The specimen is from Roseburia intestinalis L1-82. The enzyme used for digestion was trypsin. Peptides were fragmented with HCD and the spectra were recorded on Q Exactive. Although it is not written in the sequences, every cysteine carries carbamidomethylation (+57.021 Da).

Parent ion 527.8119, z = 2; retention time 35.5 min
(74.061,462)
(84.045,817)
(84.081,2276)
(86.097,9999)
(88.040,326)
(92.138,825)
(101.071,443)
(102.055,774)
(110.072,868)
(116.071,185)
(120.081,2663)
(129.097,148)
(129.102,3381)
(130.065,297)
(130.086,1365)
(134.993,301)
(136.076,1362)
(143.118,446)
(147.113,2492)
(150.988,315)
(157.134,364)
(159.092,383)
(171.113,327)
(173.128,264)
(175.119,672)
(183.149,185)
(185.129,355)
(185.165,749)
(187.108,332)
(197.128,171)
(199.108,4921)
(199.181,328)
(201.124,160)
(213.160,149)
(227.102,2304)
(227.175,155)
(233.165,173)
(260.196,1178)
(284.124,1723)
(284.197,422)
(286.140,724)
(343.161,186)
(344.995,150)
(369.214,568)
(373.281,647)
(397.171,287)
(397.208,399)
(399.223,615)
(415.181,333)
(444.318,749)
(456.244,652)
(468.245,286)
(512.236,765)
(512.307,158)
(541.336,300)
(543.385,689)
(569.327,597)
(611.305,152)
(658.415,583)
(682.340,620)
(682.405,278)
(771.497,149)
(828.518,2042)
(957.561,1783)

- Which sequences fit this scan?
  PEGIDVALLK
Probability: 0.99

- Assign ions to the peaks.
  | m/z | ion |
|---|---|
| 84.045 | imm(E-18) |
| 84.081 | imm(K-17) |
| 86.097 | imm(L/I) |
| 88.040 | imm(D) |
| 102.055 | imm(E) |
| 129.102 | y1-18 |
| 130.086 | y1-17 |
| 143.118 | GI-28 internal |
| 147.113 | y1 |
| 157.134 | AL-28 internal |
| 171.113 | GI internal |
| 185.129 | AL internal |
| 199.108 | a2 |
| 199.181 | LL-28 internal |
| 227.102 | b2 |
| 227.175 | LL internal |
| 260.196 | y2 |
| 284.124 | b3 |
| 284.197 | VAL internal |
| 286.140 | GID internal |
| 369.214 | a4 |
| 373.281 | y3 |
| 397.208 | b4 |
| 399.223 | IDVA internal |
| 415.181 | EGID internal |
| 444.318 | y4 |
| 512.236 | b5 |
| 543.385 | y5 |
| 611.305 | b6 |
| 658.415 | y6 |
| 682.340 | b7 |
| 771.497 | y7 |
| 828.518 | y8 |
| 957.561 | y9 |

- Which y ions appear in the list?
  y1, y2, y3, y4, y5, y6, y7, y8 and y9.

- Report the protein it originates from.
  Glutamate dehydrogenase (gdh, C7G5J4), residues 269 to 278.